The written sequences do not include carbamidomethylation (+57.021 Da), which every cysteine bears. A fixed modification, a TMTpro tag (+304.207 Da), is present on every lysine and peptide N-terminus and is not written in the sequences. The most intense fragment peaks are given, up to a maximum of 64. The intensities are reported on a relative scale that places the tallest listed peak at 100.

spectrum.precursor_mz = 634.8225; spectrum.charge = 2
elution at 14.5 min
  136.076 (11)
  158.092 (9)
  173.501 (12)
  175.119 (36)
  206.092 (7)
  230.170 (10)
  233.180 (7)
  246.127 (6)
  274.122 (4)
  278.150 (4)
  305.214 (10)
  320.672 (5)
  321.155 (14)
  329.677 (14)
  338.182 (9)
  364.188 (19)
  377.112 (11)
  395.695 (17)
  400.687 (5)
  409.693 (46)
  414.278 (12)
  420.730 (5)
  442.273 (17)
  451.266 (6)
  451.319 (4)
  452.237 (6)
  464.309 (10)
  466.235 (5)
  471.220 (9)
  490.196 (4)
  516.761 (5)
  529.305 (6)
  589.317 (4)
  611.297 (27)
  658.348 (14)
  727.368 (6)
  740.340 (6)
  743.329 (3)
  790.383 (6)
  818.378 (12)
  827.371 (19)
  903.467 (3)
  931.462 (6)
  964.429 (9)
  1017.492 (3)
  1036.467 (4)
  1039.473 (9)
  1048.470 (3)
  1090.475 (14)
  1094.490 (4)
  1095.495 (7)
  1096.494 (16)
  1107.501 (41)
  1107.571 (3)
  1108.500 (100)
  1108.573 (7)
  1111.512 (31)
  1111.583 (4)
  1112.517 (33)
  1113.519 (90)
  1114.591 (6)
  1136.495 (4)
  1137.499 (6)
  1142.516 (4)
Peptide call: HSECIYR [0.99]
PTMs: only the fixed ones
Calculated mass: 1267.6304 Da
Species: Rattus norvegicus
Observed mass: 1267.630 Da
Fragment annotation:
  136.076 (11) "immonium Y"
  158.092 (9) "y1-NH3"
  173.501 (12) "n/a"
  175.119 (36) "y1"
  206.092 (7) "n/a"
  230.170 (10) "n/a"
  233.180 (7) "n/a"
  246.127 (6) "n/a"
  274.122 (4) "n/a"
  278.150 (4) "n/a"
  305.214 (10) "intact tag"
  320.672 (5) "n/a"
  321.155 (14) "y2-NH3"
  329.677 (14) "n/a"
  338.182 (9) "y2"
  364.188 (19) "n/a"
  377.112 (11) "int SEC"
  395.695 (17) "n/a"
  400.687 (5) "b4-H2O^2"
  409.693 (46) "b4^2"
  414.278 (12) "a1"
  420.730 (5) "n/a"
  442.273 (17) "b1"
  451.266 (6) "y3"
  451.319 (4) "n/a"
  452.237 (6) "n/a"
  464.309 (10) "n/a"
  466.235 (5) "b5^2"
  471.220 (9) "n/a"
  490.196 (4) "int SECI"
  516.761 (5) "n/a"
  529.305 (6) "b2"
  589.317 (4) "n/a"
  611.297 (27) "y4"
  658.348 (14) "b3"
  727.368 (6) "n/a"
  740.340 (6) "y5"
  743.329 (3) "n/a"
  790.383 (6) "a4"
  818.378 (12) "b4"
  827.371 (19) "y6"
  903.467 (3) "a5"
  931.462 (6) "b5"
  964.429 (9) "n/a"
  1017.492 (3) "n/a"
  1036.467 (4) "n/a"
  1039.473 (9) "n/a"
  1048.470 (3) "n/a"
  1090.475 (14) "n/a"
  1094.490 (4) "n/a"
  1095.495 (7) "n/a"
  1096.494 (16) "n/a"
  1107.501 (41) "n/a"
  1107.571 (3) "n/a"
  1108.500 (100) "n/a"
  1108.573 (7) "n/a"
  1111.512 (31) "n/a"
  1111.583 (4) "n/a"
  1112.517 (33) "n/a"
  1113.519 (90) "n/a"
  1114.591 (6) "n/a"
  1136.495 (4) "n/a"
  1137.499 (6) "n/a"
  1142.516 (4) "n/a"

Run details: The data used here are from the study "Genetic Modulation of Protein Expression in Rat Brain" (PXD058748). The sample under study is from Rattus norvegicus. Experimental condition: material: whole brain. enzyme=trypsin. Instrument: Orbitrap Fusion; fragmentation: HCD.